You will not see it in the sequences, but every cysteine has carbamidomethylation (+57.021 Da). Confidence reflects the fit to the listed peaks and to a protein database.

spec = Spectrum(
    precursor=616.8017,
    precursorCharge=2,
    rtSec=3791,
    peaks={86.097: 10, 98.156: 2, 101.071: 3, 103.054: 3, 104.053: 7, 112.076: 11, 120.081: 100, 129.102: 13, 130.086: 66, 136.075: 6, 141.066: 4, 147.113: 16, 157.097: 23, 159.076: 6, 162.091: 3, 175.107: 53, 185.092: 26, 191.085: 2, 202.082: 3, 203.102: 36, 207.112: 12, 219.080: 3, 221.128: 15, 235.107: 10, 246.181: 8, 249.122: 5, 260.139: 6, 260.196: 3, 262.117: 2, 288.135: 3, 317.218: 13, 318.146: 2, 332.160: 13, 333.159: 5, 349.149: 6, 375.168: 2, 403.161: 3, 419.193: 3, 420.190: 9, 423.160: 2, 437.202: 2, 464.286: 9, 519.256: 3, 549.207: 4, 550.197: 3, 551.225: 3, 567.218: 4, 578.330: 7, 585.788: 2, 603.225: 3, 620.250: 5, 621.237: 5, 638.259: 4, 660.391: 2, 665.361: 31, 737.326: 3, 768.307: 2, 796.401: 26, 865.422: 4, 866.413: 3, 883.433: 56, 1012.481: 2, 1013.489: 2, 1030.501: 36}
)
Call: TTFSMSNFAVK
Confidence: very strong, 99%
PTMs: none; Formula: C55H85N13O17S; Error: -1.5 ppm; Precursor neutral mass: 1231.589 Da; Termini: one end was not made by the enzyme
Ions assigned: 120.081 = imm F; 130.086 = y1-NH3; 883.433 = y8; 175.107 = a2; 203.102 = b2; 1030.501 = y9; 665.361 = y6; 796.401 = y7; 185.092 = b2-H2O; 147.113 = y1; 221.128 = int(TF-CO); 332.160 = b3-H2O; 317.218 = y3; 129.102 = y1-H2O; 207.112 = int(FS-CO); 235.107 = int(FS); 464.286 = y4; 420.190 = int(SNFA); 246.181 = y2; 578.330 = y5; 104.053 = imm M; 349.149 = int(SNF); 249.122 = int(TF); 865.422 = y8-H2O; 419.193 = b4-H2O; 866.413 = y8-NH3; 202.082 = int(SN); 219.080 = int(SM); 191.085 = int(SM-CO); 437.202 = b4; 262.117 = int(NF); 1013.489 = y9-H2O iso1; 1012.481 = y9-H2O

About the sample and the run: The sample comes from Segatella baroniae B14. Sample details: strain: B14; material: cells; medium: M2-B. Enzyme: trypsin. Tandem mass spectra were obtained on Q Exactive HF by means of HCD fragmentation.